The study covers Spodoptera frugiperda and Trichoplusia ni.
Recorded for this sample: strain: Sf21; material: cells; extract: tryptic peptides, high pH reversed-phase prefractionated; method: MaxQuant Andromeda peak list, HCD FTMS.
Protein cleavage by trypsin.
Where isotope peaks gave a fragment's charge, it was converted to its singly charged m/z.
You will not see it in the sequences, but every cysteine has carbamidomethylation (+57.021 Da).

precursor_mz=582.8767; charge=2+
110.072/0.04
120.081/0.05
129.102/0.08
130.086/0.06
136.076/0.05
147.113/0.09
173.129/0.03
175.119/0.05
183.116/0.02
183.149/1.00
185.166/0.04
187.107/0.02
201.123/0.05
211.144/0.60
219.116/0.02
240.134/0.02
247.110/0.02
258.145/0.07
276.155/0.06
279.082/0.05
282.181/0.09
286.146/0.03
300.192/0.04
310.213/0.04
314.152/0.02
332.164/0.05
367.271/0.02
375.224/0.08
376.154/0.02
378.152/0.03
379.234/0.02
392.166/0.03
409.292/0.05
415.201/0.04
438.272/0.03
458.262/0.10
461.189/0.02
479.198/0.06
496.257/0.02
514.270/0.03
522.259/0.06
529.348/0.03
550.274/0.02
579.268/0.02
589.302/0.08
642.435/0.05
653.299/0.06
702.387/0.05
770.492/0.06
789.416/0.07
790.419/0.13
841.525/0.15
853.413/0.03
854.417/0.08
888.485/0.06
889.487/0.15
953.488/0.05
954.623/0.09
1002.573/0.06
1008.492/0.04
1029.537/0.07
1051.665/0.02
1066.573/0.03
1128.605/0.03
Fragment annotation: 175.12 [y1]; 529.35 [y4]; 642.44 [y5]; 770.49 [y6]; 841.53 [y7]; 954.62 [y8]; 1051.67 [y9]; 211.14 [b2]; 183.15 [a2]; 282.18 [PLA internal]
Likeliest peptide: LPLAQLLLQR
Posterior probability: 0.99
Mods: none | Neutral mass: 1163.739 Da | Residues the ladder does not order: L7-Q9